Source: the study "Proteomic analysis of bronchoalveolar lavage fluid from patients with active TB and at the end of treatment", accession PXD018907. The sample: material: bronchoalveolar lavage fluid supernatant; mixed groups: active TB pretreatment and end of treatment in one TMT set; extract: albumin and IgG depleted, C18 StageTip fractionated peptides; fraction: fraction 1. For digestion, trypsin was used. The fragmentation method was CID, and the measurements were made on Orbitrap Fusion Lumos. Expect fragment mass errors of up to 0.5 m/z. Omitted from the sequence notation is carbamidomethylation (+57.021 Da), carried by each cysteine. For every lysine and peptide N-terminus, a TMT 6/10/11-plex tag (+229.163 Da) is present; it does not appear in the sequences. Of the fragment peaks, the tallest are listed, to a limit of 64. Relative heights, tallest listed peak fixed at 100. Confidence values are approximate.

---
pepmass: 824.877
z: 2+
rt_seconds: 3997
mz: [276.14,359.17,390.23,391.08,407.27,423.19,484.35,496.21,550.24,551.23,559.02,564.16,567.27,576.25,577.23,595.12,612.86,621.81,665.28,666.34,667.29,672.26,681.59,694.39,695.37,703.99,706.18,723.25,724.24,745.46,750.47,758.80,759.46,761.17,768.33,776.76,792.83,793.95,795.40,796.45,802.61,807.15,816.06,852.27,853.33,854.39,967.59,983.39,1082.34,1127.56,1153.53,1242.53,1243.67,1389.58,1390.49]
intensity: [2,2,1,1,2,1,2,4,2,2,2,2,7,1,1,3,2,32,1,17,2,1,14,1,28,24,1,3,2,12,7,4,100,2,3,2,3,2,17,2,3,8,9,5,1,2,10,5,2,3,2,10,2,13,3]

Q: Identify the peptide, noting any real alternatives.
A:
1) EHAVEGDCDFQL (confidence 99%)

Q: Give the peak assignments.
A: 407.27 -> y3 | 496.21 -> b2 | 564.16 -> b8++ | 567.27 -> b3 | 621.81 -> b9++ | 666.34 -> b4 | 667.29 -> b4 M+1 | 695.37 -> b10++ | 759.46 -> b11++ | 795.40 -> b5 | 796.45 -> b5 M+1 | 816.06 -> prec-H2O++ | 854.39 -> y7 | 967.59 -> b7 | 983.39 -> y8 | 1082.34 -> y9 | 1127.56 -> b8 | 1242.53 -> b9 | 1243.67 -> b9 M+1 | 1389.58 -> b10 | 1390.49 -> b10 M+1

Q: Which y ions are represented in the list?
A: y3, y7, y8 and y9.

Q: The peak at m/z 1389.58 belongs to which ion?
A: The peak at m/z 1389.58 is b10: the first 10 residues (EHAVEGDCDF), charge 1+.